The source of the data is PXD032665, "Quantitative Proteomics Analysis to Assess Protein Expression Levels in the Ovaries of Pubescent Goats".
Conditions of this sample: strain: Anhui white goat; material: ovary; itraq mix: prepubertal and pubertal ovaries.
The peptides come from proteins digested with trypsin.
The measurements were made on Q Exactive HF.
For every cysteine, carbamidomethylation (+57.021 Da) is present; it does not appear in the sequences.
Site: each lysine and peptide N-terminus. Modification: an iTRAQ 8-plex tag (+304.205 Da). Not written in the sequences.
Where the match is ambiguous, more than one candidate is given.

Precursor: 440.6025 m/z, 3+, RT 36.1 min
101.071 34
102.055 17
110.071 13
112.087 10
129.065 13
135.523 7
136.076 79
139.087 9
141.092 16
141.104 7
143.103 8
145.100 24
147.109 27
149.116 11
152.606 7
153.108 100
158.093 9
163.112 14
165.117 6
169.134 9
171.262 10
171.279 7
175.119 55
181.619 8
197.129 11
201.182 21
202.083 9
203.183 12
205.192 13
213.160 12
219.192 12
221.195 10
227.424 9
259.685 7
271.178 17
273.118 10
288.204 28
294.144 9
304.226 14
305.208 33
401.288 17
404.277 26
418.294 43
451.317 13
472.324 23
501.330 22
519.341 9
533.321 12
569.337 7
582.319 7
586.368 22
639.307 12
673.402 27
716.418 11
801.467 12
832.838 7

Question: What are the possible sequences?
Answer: LTQSNAILR (0.99)

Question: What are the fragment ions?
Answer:
ion	m/z
y_1	175.119
y_2	288.204
y_3	401.288
y_4	472.324
y_5	586.368
y_6	673.402
y_7	801.467
b_1	418.294
b_2	519.341
y_1-NH3	158.093
y_2-NH3	271.178
y_5-NH3	569.337
b_2-H2O	501.330
b_4-H2O	716.418
internal SNA	273.118
immonium Q	101.071
immonium R-NH3	112.087

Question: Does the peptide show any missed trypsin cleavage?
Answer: Count: 0.